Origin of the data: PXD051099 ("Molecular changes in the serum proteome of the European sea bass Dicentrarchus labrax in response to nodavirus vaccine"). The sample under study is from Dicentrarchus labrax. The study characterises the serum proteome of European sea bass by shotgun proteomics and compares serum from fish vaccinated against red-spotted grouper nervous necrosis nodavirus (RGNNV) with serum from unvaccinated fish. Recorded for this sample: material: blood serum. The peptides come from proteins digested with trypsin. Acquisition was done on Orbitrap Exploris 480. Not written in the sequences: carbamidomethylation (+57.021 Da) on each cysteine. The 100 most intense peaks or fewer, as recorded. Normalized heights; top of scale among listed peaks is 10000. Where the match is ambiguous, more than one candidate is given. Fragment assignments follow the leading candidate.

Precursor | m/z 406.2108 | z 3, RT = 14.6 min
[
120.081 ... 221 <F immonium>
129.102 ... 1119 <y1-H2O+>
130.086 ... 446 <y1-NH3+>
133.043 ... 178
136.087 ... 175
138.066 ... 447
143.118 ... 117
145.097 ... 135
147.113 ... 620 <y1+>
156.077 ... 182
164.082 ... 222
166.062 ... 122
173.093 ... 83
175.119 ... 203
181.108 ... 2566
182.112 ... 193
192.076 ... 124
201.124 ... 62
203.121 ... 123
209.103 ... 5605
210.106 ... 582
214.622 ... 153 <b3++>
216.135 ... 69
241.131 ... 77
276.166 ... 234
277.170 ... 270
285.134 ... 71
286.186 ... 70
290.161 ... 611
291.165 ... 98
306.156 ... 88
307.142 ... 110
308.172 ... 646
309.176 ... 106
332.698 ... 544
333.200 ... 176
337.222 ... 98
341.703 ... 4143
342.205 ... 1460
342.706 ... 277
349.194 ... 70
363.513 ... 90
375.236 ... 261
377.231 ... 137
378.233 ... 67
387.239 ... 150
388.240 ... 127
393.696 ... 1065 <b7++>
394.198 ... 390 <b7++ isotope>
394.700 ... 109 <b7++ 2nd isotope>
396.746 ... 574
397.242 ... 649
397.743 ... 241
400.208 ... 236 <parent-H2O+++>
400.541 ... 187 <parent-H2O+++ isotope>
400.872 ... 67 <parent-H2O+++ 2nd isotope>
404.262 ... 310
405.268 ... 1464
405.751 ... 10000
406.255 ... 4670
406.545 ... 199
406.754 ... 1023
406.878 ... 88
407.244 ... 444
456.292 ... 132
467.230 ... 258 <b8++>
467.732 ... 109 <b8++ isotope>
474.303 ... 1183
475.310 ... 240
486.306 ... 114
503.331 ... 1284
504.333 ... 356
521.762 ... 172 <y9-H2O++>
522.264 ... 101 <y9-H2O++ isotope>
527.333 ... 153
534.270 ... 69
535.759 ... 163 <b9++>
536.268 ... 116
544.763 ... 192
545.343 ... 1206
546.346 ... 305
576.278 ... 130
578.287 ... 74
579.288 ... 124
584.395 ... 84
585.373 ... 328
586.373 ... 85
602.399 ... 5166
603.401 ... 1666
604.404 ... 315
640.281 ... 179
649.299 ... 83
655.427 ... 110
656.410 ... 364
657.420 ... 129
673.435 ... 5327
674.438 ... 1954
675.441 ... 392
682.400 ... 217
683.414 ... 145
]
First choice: RRDGSVDFHK, 90%
Modified residues: none | Formula: C51H81N19O16 | Theoretical neutral mass: 1215.6109 Da | Mass error: -0.2 ppm | Backbone bonds with an ion: 4 of 9 | Neutral mass: 1215.611 Da | Order not shown by the fragments: R1-D3, G4-D7